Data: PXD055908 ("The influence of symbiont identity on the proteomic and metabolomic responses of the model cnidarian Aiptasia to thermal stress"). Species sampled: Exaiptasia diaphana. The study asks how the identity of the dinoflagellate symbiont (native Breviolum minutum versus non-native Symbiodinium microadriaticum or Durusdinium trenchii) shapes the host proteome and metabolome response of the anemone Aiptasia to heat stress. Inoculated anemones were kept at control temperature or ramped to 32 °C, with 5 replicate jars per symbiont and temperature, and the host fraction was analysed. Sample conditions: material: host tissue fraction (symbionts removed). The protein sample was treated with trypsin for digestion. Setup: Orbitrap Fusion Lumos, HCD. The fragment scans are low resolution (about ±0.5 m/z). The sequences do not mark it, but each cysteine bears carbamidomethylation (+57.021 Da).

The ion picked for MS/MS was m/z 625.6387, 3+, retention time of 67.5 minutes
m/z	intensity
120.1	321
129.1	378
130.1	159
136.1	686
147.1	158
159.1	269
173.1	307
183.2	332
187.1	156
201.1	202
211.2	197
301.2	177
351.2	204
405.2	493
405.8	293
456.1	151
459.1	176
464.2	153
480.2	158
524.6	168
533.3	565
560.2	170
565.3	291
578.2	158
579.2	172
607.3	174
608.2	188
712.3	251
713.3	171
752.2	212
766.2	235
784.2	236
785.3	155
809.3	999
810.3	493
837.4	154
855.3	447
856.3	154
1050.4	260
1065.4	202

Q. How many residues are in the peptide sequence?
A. Number of residues: 16.

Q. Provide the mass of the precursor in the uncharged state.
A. Multiplying (m/z − 1.00728) by 3 gives a neutral mass of 1873.894 Da.

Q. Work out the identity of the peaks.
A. 120.1 [Imm-F], 129.1 [y1-H2O], 136.1 [Imm-Y], 147.1 [y1], 173.1 [a2], 187.1 [y2-NH3], 201.1 [b2], 351.2 [y3], 405.2 [y7(2+)], 456.1 [y8(2+)], 464.2 [y4], 565.3 [y5], 712.3 [y6], 784.2 [b7-H2O], 809.3 [y7], 810.3 [y7 13C]

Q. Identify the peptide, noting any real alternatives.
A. EACKPESYTPFTLFGK - 99%

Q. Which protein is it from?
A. Neurexin-4 (A0A913WRN9), residues 210 to 225.